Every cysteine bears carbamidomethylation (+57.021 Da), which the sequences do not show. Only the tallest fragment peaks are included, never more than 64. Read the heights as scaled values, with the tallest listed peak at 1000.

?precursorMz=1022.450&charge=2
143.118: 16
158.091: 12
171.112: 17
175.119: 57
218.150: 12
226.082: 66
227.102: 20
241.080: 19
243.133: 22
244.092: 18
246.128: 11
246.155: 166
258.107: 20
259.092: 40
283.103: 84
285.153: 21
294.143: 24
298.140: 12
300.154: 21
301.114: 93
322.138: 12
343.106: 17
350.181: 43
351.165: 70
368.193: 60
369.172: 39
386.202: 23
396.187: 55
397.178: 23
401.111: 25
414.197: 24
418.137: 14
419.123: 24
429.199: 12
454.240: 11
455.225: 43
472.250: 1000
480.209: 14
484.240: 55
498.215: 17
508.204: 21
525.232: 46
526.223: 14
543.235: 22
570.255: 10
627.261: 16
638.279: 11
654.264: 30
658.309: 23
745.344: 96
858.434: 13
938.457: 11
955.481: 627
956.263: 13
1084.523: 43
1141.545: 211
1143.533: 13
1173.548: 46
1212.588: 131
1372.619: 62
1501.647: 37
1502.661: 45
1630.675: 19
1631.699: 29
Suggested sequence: ENGLEECAGEPLSADPEAR
Est. probability: 0.99
PTMs: only the fixed ones
Chemical formula: C82H130N24O35S
Intensity explained: 86%
Backbone bonds with an ion: 15 of 18
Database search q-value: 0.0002
Observed mass: 2042.885 Da
Stretches of unproven order: E1-N2, A14-D15, P16-E17
Peak labels:
143.118: 16 <internal GL-CO>
158.091: 12 <y_1-NH3>
171.112: 17 <internal GL>
175.119: 57 <y_1>
218.150: 12 <?>
226.082: 66 <b_2-H2O>
227.102: 20 <internal EP>
241.080: 19 <internal EE-H2O>
243.133: 22 <internal LE>
244.092: 18 <b_2>
246.128: 11 <?>
246.155: 166 <y_2>
258.107: 20 <internal AGE>
259.092: 40 <internal EE>
283.103: 84 <b_3-H2O>
285.153: 21 <internal NGL>
294.143: 24 <?>
298.140: 12 <internal PEA>
300.154: 21 <internal GLE>
301.114: 93 <b_3>
322.138: 12 <?>
343.106: 17 <?>
350.181: 43 <?>
351.165: 70 <?>
368.193: 60 <?>
369.172: 39 <?>
386.202: 23 <a_4>
396.187: 55 <b_4-H2O>
397.178: 23 <?>
401.111: 25 <internal EEC-H2O>
414.197: 24 <b_4>
418.137: 14 <internal ECAG>
419.123: 24 <internal EEC>
429.199: 12 <internal GLEE>
454.240: 11 <y_4-H2O>
455.225: 43 <y_4-NH3>
472.250: 1000 <y_4>
480.209: 14 <?>
484.240: 55 <internal PLSAD>
498.215: 17 <?>
508.204: 21 <?>
525.232: 46 <b_5-H2O>
526.223: 14 <?>
543.235: 22 <b_5>
570.255: 10 <y_5-NH3>
627.261: 16 <?>
638.279: 11 <?>
654.264: 30 <?>
658.309: 23 <y_6>
745.344: 96 <y_7>
858.434: 13 <y_8>
938.457: 11 <y_9-NH3>
955.481: 627 <y_9>
956.263: 13 <?>
1084.523: 43 <y_10>
1141.545: 211 <y_11>
1143.533: 13 <?>
1173.548: 46 <?>
1212.588: 131 <y_12>
1372.619: 62 <y_13>
1501.647: 37 <y_14>
1502.661: 45 <y_14 iso1>
1630.675: 19 <?>
1631.699: 29 <?>

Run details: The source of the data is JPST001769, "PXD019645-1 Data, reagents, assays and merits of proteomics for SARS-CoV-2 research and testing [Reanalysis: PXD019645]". Proteolytic enzyme: trypsin. Mass spectrometer: Orbitrap Fusion Lumos.